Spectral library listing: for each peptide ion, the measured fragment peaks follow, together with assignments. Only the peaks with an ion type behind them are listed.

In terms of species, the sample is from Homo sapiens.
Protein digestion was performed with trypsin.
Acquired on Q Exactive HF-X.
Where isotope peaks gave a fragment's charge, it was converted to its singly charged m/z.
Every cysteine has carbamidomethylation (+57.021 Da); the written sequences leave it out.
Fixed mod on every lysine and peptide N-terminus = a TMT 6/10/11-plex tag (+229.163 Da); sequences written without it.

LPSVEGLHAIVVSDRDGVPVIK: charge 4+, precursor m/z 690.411
(102.055, 6.3) [imm(E)]
(110.072, 100.0) [imm(H)]
(169.134, 6.9) [VP-CO internal]
(181.109, 6.7) [HA-CO internal]
(197.129, 5.1) [VP internal]
(209.104, 14.9) [HA internal]
(230.171, 44.4) [cleaved tag]
(315.260, 11.8) [a1]
(343.256, 30.1) [b1]
(376.277, 26.5) [y1]
(489.361, 17.9) [y2]
(527.341, 11.6) [b3]
(588.431, 6.6) [y3]
(685.483, 28.9) [y4]
(755.453, 11.8) [b5]
(812.475, 30.5) [b6]
(813.488, 20.0) [y13²⁺]
(841.573, 4.8) [y6]
(897.564, 15.1) [a7]
(925.559, 40.7) [b7]
(1034.623, 8.4) [a8]
(1062.618, 29.9) [b8]
(1112.702, 17.3) [y8]
(1133.656, 19.6) [b9]
(1246.740, 5.4) [b10]
(1314.761, 6.3) [y10]
(1413.830, 16.3) [y11]
(1512.900, 37.5) [y12]
(1697.022, 51.3) [y14]
(1834.082, 15.0) [y15]
Confidence: secure, 99%

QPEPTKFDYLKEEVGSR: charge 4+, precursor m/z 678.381
(112.087, 4.6) [imm(R-NH3)]
(120.081, 9.0) [imm(F)]
(136.076, 10.9) [imm(Y)]
(158.093, 7.1) [y1-NH3]
(175.119, 24.4) [y1]
(199.108, 10.2) [PT internal]
(227.103, 7.5) [PE internal]
(230.171, 87.6) [cleaved tag]
(302.147, 3.7) [y3-NH3]
(319.173, 4.0) [y3]
(330.235, 33.7) [a1]
(358.230, 63.6) [b1]
(418.242, 14.0) [y4]
(547.285, 6.8) [y5]
(556.330, 4.2) [a3]
(584.326, 13.6) [b3]
(676.327, 3.9) [y6]
(818.463, 6.3) [PTKFD internal]
(1033.586, 4.6) [y7]
(1139.686, 3.9) [b6]
(1309.735, 34.8) [y9]
(1401.781, 21.2) [b8]
(1424.758, 3.6) [y10]
(1571.827, 6.4) [y11]
(2035.190, 7.0) [b11]
(2127.191, 40.2) [y14]
(2164.229, 4.6) [b12]
(2293.273, 11.8) [b13]
(2353.286, 48.2) [y16]
(2710.507, 100.0) [p]
Confidence: secure, 99%